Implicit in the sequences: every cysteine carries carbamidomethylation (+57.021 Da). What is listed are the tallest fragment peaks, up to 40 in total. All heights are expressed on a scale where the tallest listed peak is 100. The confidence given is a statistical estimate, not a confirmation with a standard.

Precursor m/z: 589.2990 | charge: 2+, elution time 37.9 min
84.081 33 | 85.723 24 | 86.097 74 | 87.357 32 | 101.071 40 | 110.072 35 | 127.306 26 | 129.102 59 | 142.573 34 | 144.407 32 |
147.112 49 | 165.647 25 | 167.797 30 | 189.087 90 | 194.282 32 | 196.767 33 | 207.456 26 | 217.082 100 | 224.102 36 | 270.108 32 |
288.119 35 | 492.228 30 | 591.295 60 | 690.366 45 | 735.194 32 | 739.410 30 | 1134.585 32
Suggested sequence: SEASLVVEESK (confidence 99%)
Molecular formula: C49H84N12O21
Precursor mass error: -3.4 ppm
Share of listed intensity explained: 55%
Bond coverage: 6 of 10
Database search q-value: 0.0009
Order not fixed by the main ion series: S1-E2, S4-L5, E8-S10
What each peak is: 217.08 = b2, 189.09 = a2, 86.10 = L/I immonium, 591.30 = y5, 129.10 = y1-H2O, 147.11 = y1, 690.37 = y6, 288.12 = b3, 84.08 = K-NH3 immonium, 270.11 = b3-H2O, 492.23 = y4

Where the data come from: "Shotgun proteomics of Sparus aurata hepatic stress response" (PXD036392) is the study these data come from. organism=Sparus aurata. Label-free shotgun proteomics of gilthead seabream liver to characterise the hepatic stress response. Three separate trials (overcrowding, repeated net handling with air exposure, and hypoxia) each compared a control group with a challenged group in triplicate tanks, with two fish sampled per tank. Sample conditions: material: liver; trial: overcrowding; time: 54 days. Protein digestion was performed with trypsin. Recorded on Q Exactive.